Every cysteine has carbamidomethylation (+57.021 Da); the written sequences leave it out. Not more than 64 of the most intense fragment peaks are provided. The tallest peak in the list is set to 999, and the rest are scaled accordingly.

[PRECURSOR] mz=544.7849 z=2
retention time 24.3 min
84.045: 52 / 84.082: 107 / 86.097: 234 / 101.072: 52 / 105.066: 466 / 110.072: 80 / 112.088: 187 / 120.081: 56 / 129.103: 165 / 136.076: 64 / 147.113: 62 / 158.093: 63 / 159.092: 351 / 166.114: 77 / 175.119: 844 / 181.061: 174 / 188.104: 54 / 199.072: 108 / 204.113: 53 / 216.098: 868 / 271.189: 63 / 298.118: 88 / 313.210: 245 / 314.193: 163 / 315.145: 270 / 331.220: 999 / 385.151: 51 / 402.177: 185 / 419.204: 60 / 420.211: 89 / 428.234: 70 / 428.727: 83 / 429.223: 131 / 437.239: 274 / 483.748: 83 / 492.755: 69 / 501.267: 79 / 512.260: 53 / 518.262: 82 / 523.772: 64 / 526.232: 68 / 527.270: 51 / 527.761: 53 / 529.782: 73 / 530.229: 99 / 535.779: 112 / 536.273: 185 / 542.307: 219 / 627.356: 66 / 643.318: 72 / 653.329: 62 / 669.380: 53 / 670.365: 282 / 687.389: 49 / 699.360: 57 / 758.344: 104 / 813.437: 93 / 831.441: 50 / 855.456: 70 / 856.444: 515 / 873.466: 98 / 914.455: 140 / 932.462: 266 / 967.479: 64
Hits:
#1 SQWQLDRR: 99%
PTMs: none
Explained intensity: 73%
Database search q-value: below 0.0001
Measured neutral mass: 1087.555 Da
Interpreted peaks: 84.045: imm Q-NH3, 86.097: imm L/I, 101.072: imm Q, 112.088: imm R-NH3, 158.093: y1-NH3, 159.092: imm W, 175.119: y1, 188.104: a2, 199.072: b2-NH3, 216.098: b2, 313.210: y2-H2O, 314.193: y2-NH3, 315.145: internal QW, 331.220: y2, 385.151: b3-NH3, 402.177: b3, 428.234: y3-H2O, 428.727: y6-NH3^2+, 429.223: y3-NH3, 437.239: y6^2+, 492.755: y7-NH3^2+, 501.267: y7^2+, 530.229: b4, 535.779: precursor-H2O^2+, 536.273: precursor-NH3^2+, 542.307: y4-NH3, 643.318: b5, 669.380: y5-H2O, 670.365: y5-NH3, 687.389: y5, 758.344: b6, 855.456: y6-H2O, 856.444: y6-NH3, 873.466: y6, 914.455: b7

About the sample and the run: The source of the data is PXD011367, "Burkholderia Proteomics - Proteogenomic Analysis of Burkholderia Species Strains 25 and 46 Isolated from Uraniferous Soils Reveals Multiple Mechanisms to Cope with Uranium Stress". The specimen is from Burkholderia sp. H5.7(2011). Sample conditions: strain: SRS-46; genome: SAMN08567954; material: cells; treatment: untreated (no uranium); dose: 0 µM uranium; time: 1 day; medium: 4 M medium with 0.04% yeast extract. Cleaved with trypsin. MS/MS acquired on Q Exactive.